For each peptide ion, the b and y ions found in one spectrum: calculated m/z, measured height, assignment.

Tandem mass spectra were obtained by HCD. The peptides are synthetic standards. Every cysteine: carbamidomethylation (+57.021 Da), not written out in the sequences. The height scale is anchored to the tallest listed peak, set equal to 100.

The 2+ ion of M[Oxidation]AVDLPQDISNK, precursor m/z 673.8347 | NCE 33
147.113 (16)[y(1)+]  219.080 (65)[b(2)+]  261.156 (7)[y(2)+]  318.148 (54)[b(3)+]
348.188 (23)[y(3)+]  401.209 (5)[y(7)++]  433.175 (33)[b(4)+]  461.272 (13)[y(4)+]
515.264 (2)[y(9)++]  546.259 (9)[b(5)+]  576.299 (13)[y(5)+]  704.357 (6)[y(6)+]
771.371 (2)[b(7)+]  801.410 (100)[y(7)+]  914.494 (21)[y(8)+]  1029.521 (43)[y(9)+]
1128.589 (22)[y(10)+]  1199.627 (4)[y(11)+]

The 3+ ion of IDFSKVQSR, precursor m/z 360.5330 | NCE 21
229.118 (9)[b(2)+]  262.151 (2)[y(2)+]  309.190 (6)[y(5)++]  352.706 (16)[y(6)++]
390.210 (6)[y(3)+]  426.240 (59)[y(7)++]  483.754 (100)[y(8)++]  489.278 (12)[y(4)+]
617.373 (4)[y(5)+]  704.405 (5)[y(6)+]

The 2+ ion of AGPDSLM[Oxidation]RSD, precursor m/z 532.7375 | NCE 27
129.066 (3)[b(2)+]  221.077 (2)[y(2)+]  226.119 (1)[b(3)+]  341.146 (6)[b(4)+]
377.178 (6)[y(3)+]  422.703 (2)[b(8)++]  428.178 (3)[b(5)+]  466.219 (6)[b(9)++]
468.708 (100)[y(8)++]  497.219 (29)[y(9)++]  524.213 (15)[y(4)+]  541.262 (2)[b(6)+]
637.297 (9)[y(5)+]  724.329 (13)[y(6)+]  839.356 (8)[y(7)+]  844.398 (2)[b(8)+]
936.409 (4)[y(8)+]  993.431 (1)[y(9)+]

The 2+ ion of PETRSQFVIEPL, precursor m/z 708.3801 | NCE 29
132.102 (12)[y(1)+]  227.103 (2)[b(2)+]  229.155 (100)[y(2)+]  350.175 (2)[b(6)++]
358.197 (4)[y(3)+]  423.709 (9)[b(7)++]  473.243 (12)[b(8)++]  529.785 (3)[b(9)++]
594.306 (2)[b(10)++]  642.833 (4)[b(11)++]  699.342 (7)[b(6)+]  846.410 (16)[b(7)+]
945.479 (23)[b(8)+]  1058.563 (16)[b(9)+]  1187.605 (51)[b(10)+]

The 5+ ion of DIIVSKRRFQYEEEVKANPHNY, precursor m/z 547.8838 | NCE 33
182.081 (75)[y(1)+]  229.118 (100)[b(2)+]  265.622 (3)[y(4)++]  296.124 (80)[y(2)+]
342.202 (7)[b(3)+]  358.162 (3)[y(6)++]  422.209 (35)[y(7)++]  433.183 (39)[y(3)+]
471.743 (45)[y(8)++]  530.236 (62)[y(4)+]  555.630 (1)[b(13)+++]  600.786 (4)[y(10)++]
644.279 (4)[y(5)+]  698.044 (3)[b(17)+++]  715.316 (39)[y(6)+]  768.420 (6)[b(12)++]
832.941 (61)[b(13)++]  843.411 (13)[y(7)+]  946.997 (3)[b(15)++]

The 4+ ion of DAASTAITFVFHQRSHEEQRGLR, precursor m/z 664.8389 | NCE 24
187.071 (34)[b(2)+]  258.108 (23)[b(3)+]  315.196 (3)[y(5)++]  345.140 (9)[b(4)+]
446.188 (3)[b(5)+]  517.225 (4)[b(6)+]  560.621 (1)[y(13)+++]  593.643 (3)[y(14)+++]
630.309 (1)[b(7)+]  642.666 (13)[y(15)+++]  676.349 (34)[y(16)+++]  714.043 (46)[y(17)+++]
737.723 (53)[y(18)+++]  771.405 (58)[y(19)+++]  800.416 (100)[y(20)+++]  824.095 (77)[y(21)+++]